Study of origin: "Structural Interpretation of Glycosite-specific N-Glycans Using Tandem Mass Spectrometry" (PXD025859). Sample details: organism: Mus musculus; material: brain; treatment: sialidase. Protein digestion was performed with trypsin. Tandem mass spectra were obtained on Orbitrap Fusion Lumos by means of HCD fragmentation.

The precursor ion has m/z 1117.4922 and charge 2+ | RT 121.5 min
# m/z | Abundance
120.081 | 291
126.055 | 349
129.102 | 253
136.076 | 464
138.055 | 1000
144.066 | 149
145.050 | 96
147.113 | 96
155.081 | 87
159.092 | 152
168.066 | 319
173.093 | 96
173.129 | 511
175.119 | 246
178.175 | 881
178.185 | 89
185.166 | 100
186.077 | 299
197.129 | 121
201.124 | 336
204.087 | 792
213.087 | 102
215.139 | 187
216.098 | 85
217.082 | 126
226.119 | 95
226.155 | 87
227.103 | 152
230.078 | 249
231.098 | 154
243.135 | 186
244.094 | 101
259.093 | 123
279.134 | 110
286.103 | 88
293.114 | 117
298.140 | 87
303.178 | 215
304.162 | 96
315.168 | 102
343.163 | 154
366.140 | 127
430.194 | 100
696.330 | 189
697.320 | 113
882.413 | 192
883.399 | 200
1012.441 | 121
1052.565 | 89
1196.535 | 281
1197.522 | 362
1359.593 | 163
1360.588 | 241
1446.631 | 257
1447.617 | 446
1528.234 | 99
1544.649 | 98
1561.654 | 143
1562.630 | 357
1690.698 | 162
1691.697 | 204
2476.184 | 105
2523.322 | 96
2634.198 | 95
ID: TVNDLEDSYGQQ(+0.98)WTYEQ(+0.98)R [fairly high]
Mods: deamidation on Q12 and deamidation on Q17; Error: +11.2 ppm; Matched intensity: 29%; Backbone bonds with an ion: 12 of 17; Observed mass: 2232.970 Da; Order not fixed by the main ion series: T1-V2, E6-D7, G10-Q11, T14-E16
Labelled peaks: 175.119 y1; 304.162 y2; 697.320 y5; 883.399 y6; 1012.441 y7; 1197.522 y9; 1360.588 y10; 1447.617 y11; 1691.697 y13; 201.124 b2; 315.168 b3; 430.194 b4; 298.140 b3-NH3; 173.129 a2; 343.163 NDL internal; 136.076 immonium Y; 159.092 immonium W